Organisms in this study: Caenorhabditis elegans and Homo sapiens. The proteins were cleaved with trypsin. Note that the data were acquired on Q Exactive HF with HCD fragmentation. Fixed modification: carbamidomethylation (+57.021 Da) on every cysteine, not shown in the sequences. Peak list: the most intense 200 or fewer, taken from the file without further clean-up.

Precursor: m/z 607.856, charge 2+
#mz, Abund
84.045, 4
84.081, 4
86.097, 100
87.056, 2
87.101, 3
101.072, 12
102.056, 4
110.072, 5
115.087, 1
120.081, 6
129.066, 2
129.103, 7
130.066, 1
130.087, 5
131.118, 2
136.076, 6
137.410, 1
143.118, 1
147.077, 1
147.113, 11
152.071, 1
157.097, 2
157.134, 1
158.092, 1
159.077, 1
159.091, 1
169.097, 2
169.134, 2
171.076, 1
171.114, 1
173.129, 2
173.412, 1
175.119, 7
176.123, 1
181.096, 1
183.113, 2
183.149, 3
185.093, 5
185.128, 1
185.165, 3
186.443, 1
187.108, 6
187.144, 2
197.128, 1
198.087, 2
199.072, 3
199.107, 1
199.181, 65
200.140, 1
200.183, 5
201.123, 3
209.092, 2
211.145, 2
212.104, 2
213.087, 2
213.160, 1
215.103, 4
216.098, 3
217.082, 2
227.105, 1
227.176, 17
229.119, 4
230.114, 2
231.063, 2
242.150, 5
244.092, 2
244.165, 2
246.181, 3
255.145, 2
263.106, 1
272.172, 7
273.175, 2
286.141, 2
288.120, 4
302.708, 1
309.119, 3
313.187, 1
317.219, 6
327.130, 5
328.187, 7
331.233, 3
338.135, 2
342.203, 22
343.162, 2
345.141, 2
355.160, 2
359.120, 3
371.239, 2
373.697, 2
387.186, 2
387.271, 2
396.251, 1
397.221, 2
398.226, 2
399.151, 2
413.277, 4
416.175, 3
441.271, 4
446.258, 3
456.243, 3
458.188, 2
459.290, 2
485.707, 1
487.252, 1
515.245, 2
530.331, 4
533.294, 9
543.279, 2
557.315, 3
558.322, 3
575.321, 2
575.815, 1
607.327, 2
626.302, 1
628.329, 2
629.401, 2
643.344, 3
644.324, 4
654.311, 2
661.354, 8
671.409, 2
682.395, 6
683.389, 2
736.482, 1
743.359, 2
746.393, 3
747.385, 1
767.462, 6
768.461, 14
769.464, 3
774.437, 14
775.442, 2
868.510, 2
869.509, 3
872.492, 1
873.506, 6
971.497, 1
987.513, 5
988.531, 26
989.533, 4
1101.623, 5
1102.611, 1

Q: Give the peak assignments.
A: 84.045 [immonium E-H2O], 84.081 [immonium K-NH3], 86.097 [immonium L/I], 87.101 [immonium L/I M+1], 101.072 [immonium Q], 102.056 [immonium E], 129.103 [y1-H2O], 130.087 [y1-NH3], 143.118 [AV-CO internal], 147.113 [y1], 171.114 [AV internal], 185.165 [VI-CO internal], 187.108 [DV-CO internal], 198.087 [QS-H2O internal], 199.181 [a2], 200.183 [a2 M+1], 201.123 [LD-CO internal], 213.160 [VI internal], 215.103 [DV internal], 216.098 [QS internal], 227.176 [b2], 229.119 [LD internal], 242.150 [IQ internal], 246.181 [y2], 288.120 [SEA internal], 317.219 [y3], 328.187 [LDV internal], 342.203 [b3], 387.186 [SEAV internal], 413.277 [a4], 416.175 [QSEA internal], 441.271 [b4], 446.258 [y4], 456.243 [DVIQ internal], 533.294 [y5], 643.344 [y6-H2O], 644.324 [y6-NH3], 661.354 [y6], 774.437 [y7], 775.442 [y7 M+1], 873.506 [y8], 971.497 [y9-NH3], 988.531 [y9], 989.533 [y9 M+1], 1101.623 [y10]

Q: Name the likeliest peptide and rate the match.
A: ILDVIQSEAVK
How sure: 99%
Further peaks fit a co-eluting peptide: ESQTPIWVPR/2 at m/z 606.82, with 175.119 [y1], 217.082 [b2], 272.172 [y2], 345.141 [b3], 371.239 [y3], 767.462 [y6], 868.510 [y7]